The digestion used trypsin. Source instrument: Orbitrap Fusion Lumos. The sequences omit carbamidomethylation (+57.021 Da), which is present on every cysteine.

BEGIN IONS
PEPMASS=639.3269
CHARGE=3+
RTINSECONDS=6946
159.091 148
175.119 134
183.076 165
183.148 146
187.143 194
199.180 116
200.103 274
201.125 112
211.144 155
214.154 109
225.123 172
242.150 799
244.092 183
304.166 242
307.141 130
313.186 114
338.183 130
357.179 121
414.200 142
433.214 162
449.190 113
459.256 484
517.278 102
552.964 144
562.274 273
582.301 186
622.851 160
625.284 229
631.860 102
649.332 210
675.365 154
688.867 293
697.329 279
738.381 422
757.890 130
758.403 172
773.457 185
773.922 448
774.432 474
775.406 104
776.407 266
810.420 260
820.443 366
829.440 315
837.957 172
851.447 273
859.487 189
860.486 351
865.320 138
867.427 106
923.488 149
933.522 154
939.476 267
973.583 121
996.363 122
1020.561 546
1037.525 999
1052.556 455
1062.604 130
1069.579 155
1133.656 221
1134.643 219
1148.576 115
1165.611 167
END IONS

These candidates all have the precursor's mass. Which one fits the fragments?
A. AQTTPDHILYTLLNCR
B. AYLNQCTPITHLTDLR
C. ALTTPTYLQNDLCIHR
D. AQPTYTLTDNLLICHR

A.

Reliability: 99%
Fragment assignments:
175.12	y1
183.08	b2-NH3
200.10	b2
338.18	y5++
449.19	y3
562.27	y4
675.37	y5
757.89	y12++
758.40	y6-H2O
776.41	y6
939.48	y7
1052.56	y8
Likely co-fragmented peptide: GALQAVDQLSLFRPLCK (3+, m/z 639.35): b3 242.15, y2 307.14, y4 517.28, y6 820.44, y8 1020.56